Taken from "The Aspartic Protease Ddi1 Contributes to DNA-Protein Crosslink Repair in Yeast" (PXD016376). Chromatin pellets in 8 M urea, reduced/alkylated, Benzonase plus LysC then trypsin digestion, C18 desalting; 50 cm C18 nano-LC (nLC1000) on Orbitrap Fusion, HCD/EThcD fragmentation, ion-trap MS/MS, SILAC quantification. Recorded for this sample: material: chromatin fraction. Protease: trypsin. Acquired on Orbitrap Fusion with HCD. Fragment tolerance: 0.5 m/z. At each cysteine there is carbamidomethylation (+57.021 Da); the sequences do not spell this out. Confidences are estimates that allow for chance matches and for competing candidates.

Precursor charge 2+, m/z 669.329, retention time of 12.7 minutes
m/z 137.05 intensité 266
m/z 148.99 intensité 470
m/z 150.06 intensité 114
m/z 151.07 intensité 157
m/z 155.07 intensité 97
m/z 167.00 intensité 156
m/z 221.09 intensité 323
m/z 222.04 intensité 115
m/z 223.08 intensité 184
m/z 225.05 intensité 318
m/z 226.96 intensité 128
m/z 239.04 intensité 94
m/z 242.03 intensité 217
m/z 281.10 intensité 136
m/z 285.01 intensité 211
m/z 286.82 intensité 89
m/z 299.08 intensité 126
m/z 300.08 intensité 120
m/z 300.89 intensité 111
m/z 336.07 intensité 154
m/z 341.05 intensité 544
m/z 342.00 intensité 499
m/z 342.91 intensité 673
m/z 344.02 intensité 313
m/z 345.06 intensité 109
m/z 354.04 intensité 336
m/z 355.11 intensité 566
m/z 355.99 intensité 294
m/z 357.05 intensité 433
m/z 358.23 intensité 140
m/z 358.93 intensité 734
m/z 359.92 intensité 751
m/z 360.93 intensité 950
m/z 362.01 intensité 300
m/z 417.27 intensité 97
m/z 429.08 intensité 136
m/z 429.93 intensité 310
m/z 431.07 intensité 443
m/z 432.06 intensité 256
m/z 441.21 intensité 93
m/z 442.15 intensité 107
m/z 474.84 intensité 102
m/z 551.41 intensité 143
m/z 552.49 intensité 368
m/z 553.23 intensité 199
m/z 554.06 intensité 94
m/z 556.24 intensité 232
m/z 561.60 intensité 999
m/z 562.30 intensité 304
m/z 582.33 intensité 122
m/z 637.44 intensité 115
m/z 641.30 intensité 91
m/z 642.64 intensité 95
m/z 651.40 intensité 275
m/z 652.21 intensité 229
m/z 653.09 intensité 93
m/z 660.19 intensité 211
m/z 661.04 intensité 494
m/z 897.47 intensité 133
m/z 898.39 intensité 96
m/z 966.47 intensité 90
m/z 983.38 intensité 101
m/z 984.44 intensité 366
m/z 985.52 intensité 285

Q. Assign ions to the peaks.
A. y1-H2O = 137.05 | y1 = 155.07 | y2 = 242.03 | b3-H2O = 336.07 | b3 = 354.04 | y3 = 355.11 | b4 = 441.21 | y4 = 442.15 | y6 = 556.24 | y11 2+ = 561.60 | p-H2O 2+ = 660.19 | y9 = 897.47 | y9 isotope = 898.39 | y10-H2O or b10-NH3 = 966.47 | b10 = 983.38 | y10 = 984.44 | y10 isotope = 985.52

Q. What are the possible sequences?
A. SEHSNNLGGSLSK[Label:13C(6)15N(2)]
Estimated confidence: 99%

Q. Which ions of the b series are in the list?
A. b3, b4 and b10.

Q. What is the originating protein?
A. rDNA transcriptional regulator POL5 (POL5, P39985), residues 871 to 883.

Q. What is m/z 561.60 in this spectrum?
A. The ion y11 2+ gives the peak at m/z 561.60; it corresponds to the last 11 residues (HSNNLGGSLSK), charge 2+.

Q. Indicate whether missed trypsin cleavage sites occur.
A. No missed sites.